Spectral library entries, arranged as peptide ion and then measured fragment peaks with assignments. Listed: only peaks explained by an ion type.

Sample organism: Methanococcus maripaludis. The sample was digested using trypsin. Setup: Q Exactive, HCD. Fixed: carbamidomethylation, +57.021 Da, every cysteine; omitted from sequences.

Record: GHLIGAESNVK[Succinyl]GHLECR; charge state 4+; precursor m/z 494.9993
167.093  513 a2
175.119  999 y1
195.088  956 b2
308.173  989 b3
335.151  540 y2
386.182  450 y6²⁺
464.194  320 y3
478.280  553 b5
491.731  988 y7-NH3²⁺
500.244  500 y7²⁺
521.320  243 a6
541.265  302 y8-NH3²⁺
549.316  995 b6
549.778  298 y8²⁺
577.278  753 y4
598.288  238 y9-NH3²⁺
678.360  320 b7
771.360  312 y6
Posterior probability: 90%

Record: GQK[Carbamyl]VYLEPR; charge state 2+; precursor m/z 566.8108
86.097  106 imm(L/I)
136.076  999 imm(Y)
158.093  24 a2
169.061  128 b2-NH3
175.119  221 y1
186.088  184 b2
255.146  77 y2-NH3
272.172  420 y2
340.162  117 b3-NH3
357.189  149 b3
399.236  30 internal QK[Carbamyl]V
401.215  80 y3
514.300  145 y4
677.363  544 y5
776.431  430 y6
930.505  114 y7-NH3
947.531  67 y7
Posterior probability: 90%